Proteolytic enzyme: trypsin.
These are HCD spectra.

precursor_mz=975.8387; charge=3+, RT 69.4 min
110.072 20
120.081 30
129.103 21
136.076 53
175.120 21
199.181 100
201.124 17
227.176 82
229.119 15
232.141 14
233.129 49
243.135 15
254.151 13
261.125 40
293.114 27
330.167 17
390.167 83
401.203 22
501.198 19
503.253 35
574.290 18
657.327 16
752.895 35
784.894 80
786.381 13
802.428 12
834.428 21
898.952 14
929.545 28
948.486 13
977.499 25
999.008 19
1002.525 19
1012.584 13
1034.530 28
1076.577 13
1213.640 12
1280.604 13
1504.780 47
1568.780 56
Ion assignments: 175.120 [y1 +R]; 232.141 [y2 +G]; 929.545 [y9]; 1076.577 [y10 +M[Oxidation]]; 1213.640 [y11 +H]; 1568.780 [y14 +PEE]; 784.894 [y14 2+]; 834.428 [y15 2+ +V]; 898.952 [y16 2+ +E]; 948.486 [y17 2+ +V]; 999.008 [y18 2+ +T]; 1034.530 [y19 2+ +A]; 227.176 [b2 +LL]; 1012.584 [y10-CH4SO]; 1504.780 [y14-CH4SO]; 752.895 [y14-CH4SO 2+]; 802.428 [y15-CH4SO 2+]; 1002.525 [y19-CH4SO 2+]; 199.181 [a2]; 201.124 [internal-TV]; 229.119 [internal-VE]; 233.129 [internal-PY-CO]; 243.135 [internal-LE]; 261.125 [internal-PY]; 293.114 [internal-YE]; 330.167 [internal-TVE]; 390.167 [internal-EPY]; 401.203 [internal-ATVE]; 503.253 [internal-LEPY]; 574.290 [internal-PYEIA]; 110.072 [Imm-H]; 136.076 [Imm-Y]
Proposed peptides:
1. LLEPYEIATVEVPEEHM[Oxidation]GSVVELLGR [very likely]
Monoisotopic mass: 2924.4841 Da
Mass error: +3.5 ppm
Explained intensity: 87%
Bonds covered: 12 of 25
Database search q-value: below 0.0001
Neutral mass: 2924.494 Da